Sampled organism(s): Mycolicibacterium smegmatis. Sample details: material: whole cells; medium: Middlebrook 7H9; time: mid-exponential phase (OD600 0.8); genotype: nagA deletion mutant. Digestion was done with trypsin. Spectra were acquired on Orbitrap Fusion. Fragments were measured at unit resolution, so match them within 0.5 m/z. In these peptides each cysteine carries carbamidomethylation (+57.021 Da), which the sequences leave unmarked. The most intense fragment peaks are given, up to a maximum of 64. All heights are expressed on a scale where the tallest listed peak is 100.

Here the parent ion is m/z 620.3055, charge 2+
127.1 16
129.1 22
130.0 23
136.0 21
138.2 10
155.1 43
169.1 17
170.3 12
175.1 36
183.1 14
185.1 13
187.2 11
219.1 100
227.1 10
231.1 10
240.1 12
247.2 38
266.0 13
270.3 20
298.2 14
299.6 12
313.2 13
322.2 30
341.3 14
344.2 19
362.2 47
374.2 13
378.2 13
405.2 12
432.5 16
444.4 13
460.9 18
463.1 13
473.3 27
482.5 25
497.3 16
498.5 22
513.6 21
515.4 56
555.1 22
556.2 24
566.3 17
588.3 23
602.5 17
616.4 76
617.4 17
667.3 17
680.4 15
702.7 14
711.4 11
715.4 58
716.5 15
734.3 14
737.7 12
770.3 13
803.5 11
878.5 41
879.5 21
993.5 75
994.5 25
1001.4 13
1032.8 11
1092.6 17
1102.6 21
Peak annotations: [(136.0, "imm(Y)"), (175.1, "y1"), (219.1, "a2"), (247.2, "b2"), (313.2, "y3-H2O"), (344.2, "b3-H2O"), (362.2, "b3"), (515.4, "y5"), (616.4, "y6"), (617.4, "y6 isotope"), (715.4, "y7"), (716.5, "y7 isotope"), (878.5, "y8"), (879.5, "y8 isotope"), (993.5, "y9"), (994.5, "y9 isotope"), (1092.6, "y10")]
Top candidate: M[Oxidation]VDYVTPSGVR
Estimated probability: 99%
Modified residues: oxidation on M1; Elemental formula: C53H86N14O18S; Calculated mass: 1238.5965 Da; Precursor mass error: -0.1 ppm; Bonds covered: 7 of 10; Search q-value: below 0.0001; Protein: 2,3,4,5-tetrahydropyridine-2,6-dicarboxylate N-succinyltransferase (dapD, A0R2G5); Taxon: Mycolicibacterium smegmatis; Precursor neutral mass: 1238.596 Da